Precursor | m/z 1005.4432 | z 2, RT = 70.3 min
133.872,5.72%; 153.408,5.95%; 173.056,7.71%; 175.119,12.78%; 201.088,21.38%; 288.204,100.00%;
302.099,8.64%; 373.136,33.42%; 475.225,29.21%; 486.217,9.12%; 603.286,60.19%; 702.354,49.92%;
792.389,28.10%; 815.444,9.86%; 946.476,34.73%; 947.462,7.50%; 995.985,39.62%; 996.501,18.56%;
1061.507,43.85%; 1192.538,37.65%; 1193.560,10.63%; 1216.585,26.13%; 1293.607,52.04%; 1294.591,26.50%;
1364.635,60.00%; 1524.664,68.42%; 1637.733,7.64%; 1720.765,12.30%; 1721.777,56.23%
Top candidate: GDEALC[Carbamidomethyl]ATMDMIVGAGGGER - 99%
Modifications: carbamidomethylation on C6 | Molecular formula: C79H132N24O31S3 | Precursor error: +3.3 ppm | Share of listed intensity explained: 62% | Bond coverage: 14 of 19 | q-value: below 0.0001 | Source protein: 3-oxoacyl-[acyl-carrier-protein] synthase 1 (BruAb1_0866, Q57DQ2) | Residues: 90-109
Annotated peaks: 173.056 is b2 | 175.119 is y1 | 201.088 is int EA | 302.099 is b3 | 373.136 is b4 | 475.225 is y5 | 486.217 is b5 | 603.286 is y7 | 702.354 is y8 | 815.444 is y9 | 946.476 is y10 | 1061.507 is y11 | 1192.538 is y12 | 1293.607 is y13 | 1364.635 is y14 | 1524.664 is y15 | 1637.733 is y16

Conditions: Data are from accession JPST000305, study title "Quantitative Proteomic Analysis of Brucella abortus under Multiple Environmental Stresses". The sample was obtained from Brucella abortus. Sample conditions: strain: 104-M; material: cells. Cleavage enzyme: trypsin. Mass spectrometer: Q Exactive.